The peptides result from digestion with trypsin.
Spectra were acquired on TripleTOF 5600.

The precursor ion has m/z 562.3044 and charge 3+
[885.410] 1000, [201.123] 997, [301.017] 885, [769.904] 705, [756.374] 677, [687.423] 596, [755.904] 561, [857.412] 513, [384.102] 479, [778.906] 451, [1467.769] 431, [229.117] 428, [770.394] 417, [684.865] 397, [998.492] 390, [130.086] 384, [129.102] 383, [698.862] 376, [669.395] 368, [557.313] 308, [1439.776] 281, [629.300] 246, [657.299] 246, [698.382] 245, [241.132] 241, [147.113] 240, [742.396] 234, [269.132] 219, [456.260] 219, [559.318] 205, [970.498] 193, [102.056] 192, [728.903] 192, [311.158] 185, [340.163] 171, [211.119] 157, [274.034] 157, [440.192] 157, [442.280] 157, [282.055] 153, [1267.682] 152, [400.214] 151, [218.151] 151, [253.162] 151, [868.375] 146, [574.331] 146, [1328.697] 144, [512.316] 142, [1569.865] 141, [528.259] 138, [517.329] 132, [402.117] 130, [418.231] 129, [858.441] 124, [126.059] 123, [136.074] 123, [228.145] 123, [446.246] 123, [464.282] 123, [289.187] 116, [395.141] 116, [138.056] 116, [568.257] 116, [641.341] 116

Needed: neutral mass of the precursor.
(m/z − 1.00728) × 3 = 1683.891 Da.

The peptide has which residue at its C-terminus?
Lysine, written K.

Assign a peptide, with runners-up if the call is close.
DLAREGNEIIREAAK (near certain)

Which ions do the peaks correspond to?
E immonium (102.056) | y(1)-H2O (129.102) | y(1)-NH3 (130.086) | y(1) (147.113) | a(2) (201.123) | y(2) (218.151) | int. AR (228.145) | b(2) (229.117) | y(3) (289.187) | y(4)-H2O (400.214) | y(4) (418.231) | b(4) (456.260) | y(5)-NH3 (557.313) | y(5) (574.331) | y(6)-H2O (669.395) | y(12)-NH3 2+ (684.865) | y(6) (687.423) | b(12) 2+ (698.862) | y(13) 2+ (728.903) | b(7) (756.374) | b(14) 2+ (769.904) | a(8) (857.412) | b(8)-NH3 (868.375) | b(8) (885.410) | a(9) (970.498) | b(9) (998.492) | b(11) (1267.682) | y(13)-NH3 (1439.776) | b(13) (1467.769) | y(14) (1569.865)

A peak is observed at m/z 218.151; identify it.
m/z 218.151 represents y(2), namely the last 2 residues (AK), charge 1+.

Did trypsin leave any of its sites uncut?
2 in total, after R4 and R11.

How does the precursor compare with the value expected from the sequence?
The theoretical value, m/z 562.3041, yields a relative error of +0.6 ppm.